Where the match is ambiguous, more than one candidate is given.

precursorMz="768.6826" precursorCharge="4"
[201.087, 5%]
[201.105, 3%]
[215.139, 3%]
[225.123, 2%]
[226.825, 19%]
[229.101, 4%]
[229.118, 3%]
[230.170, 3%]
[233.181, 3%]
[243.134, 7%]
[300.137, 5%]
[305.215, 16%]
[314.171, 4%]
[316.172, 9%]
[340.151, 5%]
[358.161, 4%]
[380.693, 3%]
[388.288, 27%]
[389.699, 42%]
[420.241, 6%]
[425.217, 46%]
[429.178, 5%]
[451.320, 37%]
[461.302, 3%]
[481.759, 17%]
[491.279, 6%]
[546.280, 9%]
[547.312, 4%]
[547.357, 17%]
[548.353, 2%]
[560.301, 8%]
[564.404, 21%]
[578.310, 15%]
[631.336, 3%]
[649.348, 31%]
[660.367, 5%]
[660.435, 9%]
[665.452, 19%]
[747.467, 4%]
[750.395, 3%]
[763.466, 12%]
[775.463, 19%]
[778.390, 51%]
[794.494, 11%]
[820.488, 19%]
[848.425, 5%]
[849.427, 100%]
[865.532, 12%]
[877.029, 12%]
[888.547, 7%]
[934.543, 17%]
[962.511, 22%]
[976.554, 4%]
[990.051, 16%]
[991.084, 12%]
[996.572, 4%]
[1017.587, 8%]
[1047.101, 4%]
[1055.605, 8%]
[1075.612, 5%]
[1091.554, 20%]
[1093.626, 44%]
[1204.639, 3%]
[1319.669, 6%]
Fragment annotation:
201.087,internal-AE
201.105,internal-PM-CO
215.139,internal-TL
225.123,internal-IE-H2O
229.101,internal-PM
229.118,internal-ID
243.134,internal-IE
300.137,internal-PMA
305.215,cleaved tag
314.171,internal-EAI
340.151,internal-EID-H2O
358.161,internal-EID
420.241,b1
429.178,internal-PMAE
451.320,y1
491.279,b2
547.312,y7^2
560.301,b3-H2O
564.404,y2
578.310,b3
631.336,b4-H2O
649.348,b4
660.435,internal-LNK[+304.2071]
665.452,y3
750.395,a5
763.466,y8^2
775.463,internal-DLNK[+304.2071]
778.390,b5
794.494,y4
820.488,y9^2
849.427,b6
865.532,y5
877.029,y10^2
934.543,y11^2
962.511,b7
990.051,b13^2
991.084,y12^2
996.572,y6
1047.101,y13-NH3^2
1055.605,y13^2
1075.612,y7-H2O
1091.554,b8
1093.626,y7
1204.639,b9
1319.669,b10
Proposed sequence: [+304.2071]-DASAEAIEIDLNK[+304.2071]PMAETLK[+304.2071]
Chance of being right: 99%
Other candidates: none
Modifications: a TMTpro tag on the N-terminus, a TMTpro tag on K13 and a TMTpro tag on K20 | Monoisotopic mass: 3070.7042 Da | Share of listed intensity explained: 73% | From protein: Fumarate hydratase class I (fumB, Q6ML67) | Position in protein: 422-441 | Protein's organism: Bdellovibrio bacteriovorus | Observed mass: 3070.701 Da | Stretches of unproven order: none

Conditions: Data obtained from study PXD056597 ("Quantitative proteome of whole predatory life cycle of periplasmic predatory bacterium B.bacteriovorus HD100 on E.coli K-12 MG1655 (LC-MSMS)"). The sample was sourced from Bdellovibrio bacteriovorus HD100. Sample conditions: strain: HD100 and K-12 MG1655; material: cell pellet; genotype: wild type; medium: Ca/HEPES buffer. Protein digestion was performed with trypsin. For these measurements the instrument was Orbitrap Fusion Lumos.